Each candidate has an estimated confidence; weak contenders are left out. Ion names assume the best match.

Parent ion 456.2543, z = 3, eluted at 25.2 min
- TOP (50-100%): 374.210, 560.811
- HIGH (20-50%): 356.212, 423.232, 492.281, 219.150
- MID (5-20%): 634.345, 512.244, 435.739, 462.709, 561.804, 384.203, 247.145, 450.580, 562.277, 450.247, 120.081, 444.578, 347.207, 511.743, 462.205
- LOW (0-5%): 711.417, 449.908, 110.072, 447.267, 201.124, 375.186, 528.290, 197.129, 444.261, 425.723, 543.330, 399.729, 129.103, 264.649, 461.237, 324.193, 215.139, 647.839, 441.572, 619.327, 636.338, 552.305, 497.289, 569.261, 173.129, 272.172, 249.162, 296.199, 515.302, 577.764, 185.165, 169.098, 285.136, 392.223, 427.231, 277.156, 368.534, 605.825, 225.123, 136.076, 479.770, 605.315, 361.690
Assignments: 272.172 (y2 +PR), 392.223 (y6++), 435.739 (y7++ +S), 492.281 (y8++ +L), 560.811 (y9++ +H), 374.210 (y9+++), 634.345 (y10++ +F), 423.232 (y10+++), 247.145 (b2 +VF), 384.203 (b3 +H), 497.289 (b4 +L), 479.770 (b8++), 427.231 (y7-NH3++), 219.150 (a2), 356.212 (a3), 450.247 (p-H2O+++), 450.580 (p-NH3+++), 173.129 (internal-LS-CO), 201.124 (internal-LS), 285.136 (internal-FH), 110.072 (immonium H), 120.081 (immonium F)
Peptide: VFHLSAFRHPR
Probability: 99%
Could also be: none found
Chemical formula: C64H95N21O13; Theoretical neutral mass: 1365.7418 Da; Mass error: -0.5 ppm; Intensity explained: 75%; Cleavages seen: 7 of 10; Measured neutral mass: 1365.741 Da

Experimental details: Sample conditions: run type: standard. Acquired with HCD fragmentation. These are synthetic peptides, not a digest.